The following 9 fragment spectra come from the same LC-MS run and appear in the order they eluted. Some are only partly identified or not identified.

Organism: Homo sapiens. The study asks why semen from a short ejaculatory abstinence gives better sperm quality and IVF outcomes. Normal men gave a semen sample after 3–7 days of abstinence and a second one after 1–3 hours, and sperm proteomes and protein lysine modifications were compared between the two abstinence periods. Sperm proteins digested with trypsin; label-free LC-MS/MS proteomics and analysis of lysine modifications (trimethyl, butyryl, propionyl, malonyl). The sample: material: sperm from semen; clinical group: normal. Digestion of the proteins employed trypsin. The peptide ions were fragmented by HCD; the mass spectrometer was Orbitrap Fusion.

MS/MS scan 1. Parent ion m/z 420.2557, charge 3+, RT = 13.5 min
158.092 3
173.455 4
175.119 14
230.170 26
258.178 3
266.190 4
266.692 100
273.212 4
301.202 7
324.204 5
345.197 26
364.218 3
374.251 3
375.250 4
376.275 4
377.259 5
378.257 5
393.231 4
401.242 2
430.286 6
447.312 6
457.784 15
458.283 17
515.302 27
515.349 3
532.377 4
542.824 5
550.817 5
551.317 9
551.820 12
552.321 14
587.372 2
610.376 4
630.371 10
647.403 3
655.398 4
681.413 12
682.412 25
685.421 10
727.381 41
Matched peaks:
175.119,y(1)
532.377,y(2)
266.692,y(2) 2+
647.403,y(3)
324.204,y(3) 2+
401.242,y(5) 2+
457.784,y(6) 2+
345.197,b(1)
458.283,b(2)
515.302,b(3)
727.381,b(5)
542.824,b(6) 2+
158.092,y(1)-NH3
515.349,y(2)-NH3
258.178,y(2)-NH3 2+
630.371,y(3)-NH3
364.218,y(4)-NH3 2+
430.286,a(2)
230.170,whole tag
Interpretation: (tmt)-DIGPN(deam)K(tmt)R
Chance of being right: 99%

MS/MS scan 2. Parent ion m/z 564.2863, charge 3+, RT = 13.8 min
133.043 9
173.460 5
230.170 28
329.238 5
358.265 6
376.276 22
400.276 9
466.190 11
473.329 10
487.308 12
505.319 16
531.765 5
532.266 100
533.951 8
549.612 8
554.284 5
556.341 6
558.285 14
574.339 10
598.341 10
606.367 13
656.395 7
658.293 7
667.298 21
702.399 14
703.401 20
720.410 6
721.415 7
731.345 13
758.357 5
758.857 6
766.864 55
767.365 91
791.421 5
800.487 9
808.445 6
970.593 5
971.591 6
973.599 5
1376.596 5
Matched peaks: no assignments
Interpretation: no peptide assigned

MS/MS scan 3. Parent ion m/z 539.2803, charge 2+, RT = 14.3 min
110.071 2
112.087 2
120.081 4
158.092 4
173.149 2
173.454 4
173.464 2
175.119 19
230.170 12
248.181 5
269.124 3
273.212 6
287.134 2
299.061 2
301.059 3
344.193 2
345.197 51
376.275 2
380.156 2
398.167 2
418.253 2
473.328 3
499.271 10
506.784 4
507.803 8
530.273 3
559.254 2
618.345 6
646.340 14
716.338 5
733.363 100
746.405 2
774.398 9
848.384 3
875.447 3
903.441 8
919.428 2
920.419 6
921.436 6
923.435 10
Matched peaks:
175.119,y(1)
733.363,y(6)
345.197,b(1)
499.271,b(3)
646.340,b(4)
774.398,b(5)
903.441,b(6)
158.092,y(1)-NH3
287.134,y(2)-NH3
716.338,y(6)-NH3
618.345,a(4)
746.405,a(5)
875.447,a(6)
530.273,precursor-H2O 2+
559.254,internal PGFQE
112.087,imm. R-NH3
120.081,imm. F
230.170,whole tag
Interpretation: (tmt)-DPGFQER
Chance of being right: 95%

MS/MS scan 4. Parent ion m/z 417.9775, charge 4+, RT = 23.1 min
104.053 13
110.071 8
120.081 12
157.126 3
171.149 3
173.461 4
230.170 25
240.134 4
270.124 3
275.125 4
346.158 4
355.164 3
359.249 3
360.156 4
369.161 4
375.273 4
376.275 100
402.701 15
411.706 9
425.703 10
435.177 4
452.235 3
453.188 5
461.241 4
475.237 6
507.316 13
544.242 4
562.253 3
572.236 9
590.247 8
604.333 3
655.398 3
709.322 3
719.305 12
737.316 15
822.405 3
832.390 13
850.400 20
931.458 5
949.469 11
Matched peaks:
376.275,y(1)
507.316,y(2)
453.188,b(3)
590.247,b(4)
737.316,b(5)
369.161,b(5) 2+
850.400,b(6)
425.703,b(6) 2+
949.469,b(7)
475.237,b(7) 2+
359.249,y(1)-NH3
604.333,y(3)-NH3
435.177,b(3)-H2O
572.236,b(4)-H2O
719.305,b(5)-H2O
360.156,b(5)-H2O 2+
832.390,b(6)-H2O
931.458,b(7)-H2O
562.253,a(4)
709.322,a(5)
822.405,a(6)
275.125,internal HH
104.053,imm. M
110.071,imm. H
120.081,imm. F
230.170,whole tag
Interpretation: EWHHFLVVNMK(tmt)
Chance of being right: 99%

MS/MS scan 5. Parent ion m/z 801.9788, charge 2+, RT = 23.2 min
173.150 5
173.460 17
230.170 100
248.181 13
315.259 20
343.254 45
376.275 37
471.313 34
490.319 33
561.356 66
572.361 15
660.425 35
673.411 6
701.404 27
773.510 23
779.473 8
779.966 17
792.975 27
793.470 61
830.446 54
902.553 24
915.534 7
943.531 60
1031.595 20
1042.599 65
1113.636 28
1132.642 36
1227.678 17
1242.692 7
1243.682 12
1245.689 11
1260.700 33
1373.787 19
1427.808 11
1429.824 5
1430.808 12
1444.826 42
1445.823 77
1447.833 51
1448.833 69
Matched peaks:
376.275,y(1)
490.319,y(2)
561.356,y(3)
660.425,y(4)
773.510,y(5)
902.553,y(6)
1031.595,y(7)
1132.642,y(8)
1260.700,y(9)
343.254,b(1)
471.313,b(2)
572.361,b(3)
701.404,b(4)
830.446,b(5)
943.531,b(6)
1042.599,b(7)
1113.636,b(8)
1227.678,b(9)
1242.692,y(9)-H2O
1243.682,y(9)-NH3
315.259,a(1)
673.411,a(4)
915.534,a(6)
792.975,precursor-H2O 2+
793.470,precursor-NH3 2+
230.170,whole tag
Interpretation: (tmt)-LQTEELVANK(tmt)
Chance of being right: 99%

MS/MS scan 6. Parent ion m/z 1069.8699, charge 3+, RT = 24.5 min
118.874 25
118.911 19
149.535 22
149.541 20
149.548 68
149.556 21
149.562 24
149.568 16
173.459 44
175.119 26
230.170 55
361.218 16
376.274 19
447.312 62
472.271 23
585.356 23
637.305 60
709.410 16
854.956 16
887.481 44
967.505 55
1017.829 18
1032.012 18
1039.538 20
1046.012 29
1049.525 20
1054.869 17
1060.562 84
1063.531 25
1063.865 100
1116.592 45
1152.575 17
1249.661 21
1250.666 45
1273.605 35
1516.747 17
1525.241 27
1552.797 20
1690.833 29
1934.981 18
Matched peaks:
175.119,y(1)
361.218,y(3)
1116.592,y(10)
887.481,y(14) 2+
967.505,y(15) 2+
1152.575,y(19) 2+
1273.605,b(9)
637.305,b(9) 2+
1046.012,b(14) 2+
1516.747,b(23) 2+
1063.531,precursor-H2O 3+
1063.865,precursor-NH3 3+
230.170,whole tag
Interpretation: (tmt)-VEEC(cam)RGPTDC(cam)GWGK(tmt)PISESLESVR with an M+1 precursor
Chance of being right: 90%

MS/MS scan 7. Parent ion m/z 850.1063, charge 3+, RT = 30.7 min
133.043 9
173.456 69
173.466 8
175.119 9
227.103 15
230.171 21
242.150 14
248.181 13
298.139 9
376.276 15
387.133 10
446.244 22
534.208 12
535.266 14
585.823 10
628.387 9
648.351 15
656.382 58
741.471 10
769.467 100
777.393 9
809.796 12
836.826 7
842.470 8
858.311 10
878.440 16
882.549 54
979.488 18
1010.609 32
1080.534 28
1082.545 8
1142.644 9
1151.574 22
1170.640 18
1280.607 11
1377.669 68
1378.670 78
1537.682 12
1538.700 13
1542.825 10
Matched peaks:
175.119,y(1)
535.266,y(4)
648.351,y(5)
777.393,y(6)
878.440,y(7)
979.488,y(8)
1080.534,y(9)
1151.574,y(10)
1280.607,y(11)
1377.669,y(12)
446.244,b(2)
656.382,b(4)
769.467,b(5)
882.549,b(6)
1010.609,b(7)
1170.640,b(8)
628.387,a(4)
741.471,a(5)
1142.644,a(8)
227.103,internal EP
242.150,internal LQ
298.139,internal PEA
387.133,internal C(cam)PE
133.043,imm. C(cam)
230.171,whole tag
1378.670,y(12) isotope
Interpretation: (tmt)-SEPLLLQC(cam)PEATTTELSLC(cam)R with an M+1 precursor
Chance of being right: 99%

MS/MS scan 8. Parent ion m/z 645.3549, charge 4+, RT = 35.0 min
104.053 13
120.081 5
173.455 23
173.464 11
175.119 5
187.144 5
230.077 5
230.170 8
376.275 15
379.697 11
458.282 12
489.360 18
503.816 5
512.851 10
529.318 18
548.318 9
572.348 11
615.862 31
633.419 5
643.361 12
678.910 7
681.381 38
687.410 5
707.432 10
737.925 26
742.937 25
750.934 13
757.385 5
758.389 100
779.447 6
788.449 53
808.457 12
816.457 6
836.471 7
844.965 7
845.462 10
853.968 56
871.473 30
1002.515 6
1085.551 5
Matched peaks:
175.119,y(1)
548.318,y(4)
503.816,y(6) 2+
572.348,y(7) 2+
615.862,y(8) 2+
681.381,y(9) 2+
737.925,y(10) 2+
788.449,y(11) 2+
853.968,y(12) 2+
458.282,b(2)
529.318,b(3)
643.361,b(4)
758.389,b(5)
871.473,b(6)
1002.515,b(7)
779.447,y(11)-H2O 2+
844.965,y(12)-H2O 2+
845.462,y(12)-NH3 2+
1085.551,b(8)-H2O
230.077,internal ND
104.053,imm. M
230.170,whole tag
Interpretation: (tmt)-DLANDIMTLMSHTK(tmt)PYIR with an M+1 precursor
Chance of being right: 99%

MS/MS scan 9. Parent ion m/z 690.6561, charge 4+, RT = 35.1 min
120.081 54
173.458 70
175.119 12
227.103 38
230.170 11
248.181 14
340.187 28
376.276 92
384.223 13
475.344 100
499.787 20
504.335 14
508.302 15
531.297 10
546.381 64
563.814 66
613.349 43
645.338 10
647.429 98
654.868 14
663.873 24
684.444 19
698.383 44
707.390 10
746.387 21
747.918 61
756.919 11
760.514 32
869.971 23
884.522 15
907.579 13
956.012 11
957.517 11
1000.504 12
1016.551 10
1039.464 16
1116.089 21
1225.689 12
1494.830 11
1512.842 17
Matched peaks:
376.276,y(1)
475.344,y(2)
546.381,y(3)
647.429,y(4)
760.514,y(5)
907.579,y(6)
884.522,b(6)
499.787,b(7) 2+
563.814,b(8) 2+
1225.689,b(9)
613.349,b(9) 2+
663.873,b(10) 2+
707.390,b(11) 2+
1512.842,b(12)
756.919,b(12) 2+
869.971,b(14) 2+
384.223,b(5)-H2O 2+
654.868,b(10)-H2O 2+
698.383,b(11)-H2O 2+
1494.830,b(12)-H2O
747.918,b(12)-H2O 2+
227.103,internal PE
340.187,internal PEL
120.081,imm. F
230.170,whole tag
Interpretation: (tmt)-IHGFTVNQVTSVPELFLTAVK(tmt) with an M+1 precursor
Chance of being right: 99%